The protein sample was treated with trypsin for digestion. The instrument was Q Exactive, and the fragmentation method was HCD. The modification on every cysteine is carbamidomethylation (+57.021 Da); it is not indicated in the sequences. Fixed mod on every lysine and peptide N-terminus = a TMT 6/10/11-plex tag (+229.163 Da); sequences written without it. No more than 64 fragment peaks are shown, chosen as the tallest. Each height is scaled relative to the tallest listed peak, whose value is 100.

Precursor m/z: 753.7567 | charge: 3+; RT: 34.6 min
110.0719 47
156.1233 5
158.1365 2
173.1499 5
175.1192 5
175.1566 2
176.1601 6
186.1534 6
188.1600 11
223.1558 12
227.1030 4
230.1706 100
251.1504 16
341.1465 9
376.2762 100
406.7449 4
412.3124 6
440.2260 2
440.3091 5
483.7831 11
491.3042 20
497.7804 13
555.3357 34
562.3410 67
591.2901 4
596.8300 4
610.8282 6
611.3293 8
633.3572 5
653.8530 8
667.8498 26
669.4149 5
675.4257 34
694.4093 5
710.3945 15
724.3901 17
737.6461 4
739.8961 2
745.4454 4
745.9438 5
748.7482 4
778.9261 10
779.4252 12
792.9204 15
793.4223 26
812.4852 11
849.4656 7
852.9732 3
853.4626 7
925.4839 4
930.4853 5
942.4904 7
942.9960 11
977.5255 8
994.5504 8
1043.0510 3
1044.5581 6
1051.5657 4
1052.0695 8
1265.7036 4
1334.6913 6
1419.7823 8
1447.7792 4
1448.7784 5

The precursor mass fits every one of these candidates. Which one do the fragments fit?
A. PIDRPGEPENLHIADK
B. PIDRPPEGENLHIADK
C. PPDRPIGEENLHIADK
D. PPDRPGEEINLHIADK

A: PIDRPGEPENLHIADK.

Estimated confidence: very strong
Matched peaks: 110.0719 is H immonium, 223.1558 is internal LH-28, 227.1030 is internal EP, 230.1706 is whole tag, 251.1504 is internal LH, 341.1465 is internal PEN, 376.2762 is y1, 406.7449 is y5^2, 412.3124 is a2, 440.2260 is internal RPGE, 440.3091 is b2, 491.3042 is y2, 497.7804 is b7^2, 555.3357 is b3, 562.3410 is y3, 591.2901 is internal PENLH, 610.8282 is b9^2, 611.3293 is b9^2+i, 633.3572 is y9^2, 667.8498 is b10^2, 675.4257 is y4, 694.4093 is b4-17, 724.3901 is b11^2, 792.9204 is b12^2, 793.4223 is b12^2+i, 812.4852 is y5, 849.4656 is b13^2, 852.9732 is y13^2, 942.4904 is b15^2, 942.9960 is b15^2+i, 977.5255 is b7-17, 994.5504 is b7, 1265.7036 is y9, 1334.6913 is b10, 1419.7823 is a11, 1447.7792 is b11, 1448.7784 is b11+i